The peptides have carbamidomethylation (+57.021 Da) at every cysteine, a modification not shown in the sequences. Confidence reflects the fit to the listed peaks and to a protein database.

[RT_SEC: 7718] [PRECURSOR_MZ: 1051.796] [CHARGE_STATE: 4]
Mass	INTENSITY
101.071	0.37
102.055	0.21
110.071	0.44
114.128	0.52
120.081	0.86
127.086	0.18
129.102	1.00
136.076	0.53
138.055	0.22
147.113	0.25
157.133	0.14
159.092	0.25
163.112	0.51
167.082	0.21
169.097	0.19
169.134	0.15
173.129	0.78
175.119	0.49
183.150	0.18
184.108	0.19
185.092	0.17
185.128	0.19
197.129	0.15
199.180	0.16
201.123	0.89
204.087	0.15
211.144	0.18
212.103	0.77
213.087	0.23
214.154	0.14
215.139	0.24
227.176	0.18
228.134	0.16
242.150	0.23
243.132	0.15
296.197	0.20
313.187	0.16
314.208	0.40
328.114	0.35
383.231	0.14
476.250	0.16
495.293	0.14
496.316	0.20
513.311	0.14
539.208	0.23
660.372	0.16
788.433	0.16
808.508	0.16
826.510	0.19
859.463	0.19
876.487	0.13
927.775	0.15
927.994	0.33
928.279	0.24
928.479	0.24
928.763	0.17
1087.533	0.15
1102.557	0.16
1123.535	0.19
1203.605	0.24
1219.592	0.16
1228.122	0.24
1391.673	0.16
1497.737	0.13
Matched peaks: 175.119 = y1 +R; 476.250 = y4 +ETA; 660.372 = y6 +AI; 788.433 = y7 +Q; 859.463 = y8 +A; 1102.557 = y10 +NE; 1203.605 = y11 +T; 1087.533 = y19++; 1228.122 = y22++ +PLA; 1391.673 = y25++ +PDD; 201.123 = b2 +TV; 314.208 = b3 +L; 826.510 = b8; 296.197 = b3-H2O; 496.316 = b5-H2O; 173.129 = a2; 313.187 = IQA internal; 328.114 = PDD internal; 101.071 = imm. Q; 102.055 = imm. E; 159.092 = imm. W
Proposed peptide: TVLLSIQALLSAPNPDDPLANDVAEQWKTNEAQAIETAR picked at isotope +1
Confidence: strong
Lower-ranked matches: none close
Mods: none
Theoretical neutral mass: 4202.1495 Da
Share of listed intensity explained: 35%
Backbone bonds with an ion: 13 of 38
Protein match: Ubiquitin-conjugating enzyme E2 N (UBE2N, P61088)
Position in protein: 103-141
Organism: Homo sapiens
Measured neutral mass: 4203.155 Da (M+1 peak)
Residues the ladder does not order: T1-V2, L4-A8, L9-N14, P15-D17, P18-A20, N21-K28, N30-E31, A34-I35, E36-A38

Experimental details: Sample origin: Homo sapiens. Digestion protease: trypsin. The method of fragmentation was HCD.